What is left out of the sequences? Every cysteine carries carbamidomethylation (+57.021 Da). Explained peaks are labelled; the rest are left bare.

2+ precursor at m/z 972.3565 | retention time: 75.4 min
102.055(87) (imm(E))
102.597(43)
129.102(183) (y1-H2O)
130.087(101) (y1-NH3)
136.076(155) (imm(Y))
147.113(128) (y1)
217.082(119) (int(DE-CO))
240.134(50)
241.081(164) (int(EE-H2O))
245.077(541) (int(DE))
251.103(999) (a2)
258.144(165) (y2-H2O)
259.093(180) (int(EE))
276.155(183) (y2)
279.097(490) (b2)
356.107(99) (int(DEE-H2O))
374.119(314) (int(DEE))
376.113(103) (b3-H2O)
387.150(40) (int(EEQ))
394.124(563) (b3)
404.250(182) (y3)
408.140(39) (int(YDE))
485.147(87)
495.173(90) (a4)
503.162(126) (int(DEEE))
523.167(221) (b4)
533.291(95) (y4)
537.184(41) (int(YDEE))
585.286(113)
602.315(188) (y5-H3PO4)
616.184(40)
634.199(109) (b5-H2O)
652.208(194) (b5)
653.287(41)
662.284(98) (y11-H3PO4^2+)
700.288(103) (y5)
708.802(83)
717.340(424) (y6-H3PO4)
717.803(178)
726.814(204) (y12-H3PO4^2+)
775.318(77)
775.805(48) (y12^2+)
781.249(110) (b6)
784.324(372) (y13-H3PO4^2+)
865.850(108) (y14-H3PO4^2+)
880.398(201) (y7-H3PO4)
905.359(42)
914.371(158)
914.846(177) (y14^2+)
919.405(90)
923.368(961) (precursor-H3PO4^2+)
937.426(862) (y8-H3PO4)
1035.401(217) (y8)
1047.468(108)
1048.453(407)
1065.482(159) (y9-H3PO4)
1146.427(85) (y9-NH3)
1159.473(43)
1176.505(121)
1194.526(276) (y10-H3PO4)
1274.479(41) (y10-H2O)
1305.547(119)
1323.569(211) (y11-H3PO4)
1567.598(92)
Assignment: DYDEEEQGYDS[Phospho]EKEK 99%
Monoisotopic mass: 1942.6993 Da | Explained intensity: 85% | Bonds covered: 12 of 14 | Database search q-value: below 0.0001 | Precursor neutral mass: 1942.698 Da

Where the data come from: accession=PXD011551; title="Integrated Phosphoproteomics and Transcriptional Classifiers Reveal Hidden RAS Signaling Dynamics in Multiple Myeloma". Species of origin: Homo sapiens. Sample conditions: health: multiple myeloma; strain: MM.1S; extract: phosphopeptide enrichment (Fe3+-IMAC). Peptides were produced with trypsin as the protease. Instrument and fragmentation method: Q Exactive Plus, HCD.